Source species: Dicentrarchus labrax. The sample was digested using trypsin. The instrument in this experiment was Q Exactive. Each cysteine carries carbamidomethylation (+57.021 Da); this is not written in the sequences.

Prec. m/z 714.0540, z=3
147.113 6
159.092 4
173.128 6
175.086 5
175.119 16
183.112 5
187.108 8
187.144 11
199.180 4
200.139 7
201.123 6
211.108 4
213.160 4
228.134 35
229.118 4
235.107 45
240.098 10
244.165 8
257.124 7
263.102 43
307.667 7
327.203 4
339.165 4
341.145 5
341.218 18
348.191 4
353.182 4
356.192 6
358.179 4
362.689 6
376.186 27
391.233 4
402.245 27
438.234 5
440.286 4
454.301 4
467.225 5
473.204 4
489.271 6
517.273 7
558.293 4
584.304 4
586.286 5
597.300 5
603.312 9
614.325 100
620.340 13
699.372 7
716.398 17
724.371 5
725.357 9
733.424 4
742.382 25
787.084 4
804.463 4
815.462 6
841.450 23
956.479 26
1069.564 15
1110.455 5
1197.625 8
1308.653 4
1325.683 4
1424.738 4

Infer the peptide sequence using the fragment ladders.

From precursor m/z 714.0540 and charge 3+, the neutral mass comes to 2139.140 Da.

The y-ion series, read from the C-terminus, with a start of 19.018 (water plus a proton):
y1 175.119: +156.101 = R
y3 402.245: +227.126 = possibly A + R, or L/I + N, or Q + V
y4 517.273: +115.028 = D
y5 614.325: +97.052 = P
y6 742.382: +128.057 = Q
y7 841.450: +99.068 = V
y8 956.479: +115.029 = D
y9 1069.564: +113.085 = L/I
y10 1197.625: +128.061 = Q
y11 1325.683: +128.058 = Q
y12 1424.738: +99.055 = V
MH+ minus the last y ion: 715.41 = a stretch that the mass alone does not identify

From the N-terminus, the b series, with one proton (1.007) as its origin:
b2 263.102: +262.095 = possibly D + F, or M + M
b3 376.186: +113.084 = L/I
b4 489.271: +113.085 = L/I
b5 603.312: +114.041 = N
b6 716.398: +113.086 = L/I
b7 815.462: +99.064 = V

What the steps support is [gap 262.095]LLNLVQQLDVQPD[gap 227.126]R; they leave the rest open. I and L are not distinguished.

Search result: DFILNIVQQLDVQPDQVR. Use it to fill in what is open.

Gap 262.095 -> DF (262.095)
Gap 227.126 -> QV (227.127)
Calculated mass 2139.132 Da; observed 2139.140 Da.

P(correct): 0.99
Peak labels: y1 (175.119), internal-LN-CO (200.139), internal-LD-CO (201.123), internal-IV (213.160), internal-LN (228.134), internal-LD (229.118), a2 (235.107), internal-QQ (257.124), b2 (263.102), y5++ (307.667), internal-NIV (327.203), internal-QPD (341.145), internal-ILN (341.218), a3 (348.191), internal-VQQ (356.192), b3-H2O (358.179), y6-H2O++ (362.689), b3 (376.186), y3 (402.245), internal-LNIV (440.286), internal-ILNI (454.301), b4 (489.271), y4 (517.273), b5-NH3 (586.286), y5-NH3 (597.300), b5 (603.312), y5 (614.325), b6-NH3 (699.372), b6 (716.398), y6-H2O (724.371), y6-NH3 (725.357), y6 (742.382), b7 (815.462), y7 (841.450), y8 (956.479), y9 (1069.564), y10 (1197.625), y11-NH3 (1308.653), y11 (1325.683), y12 (1424.738)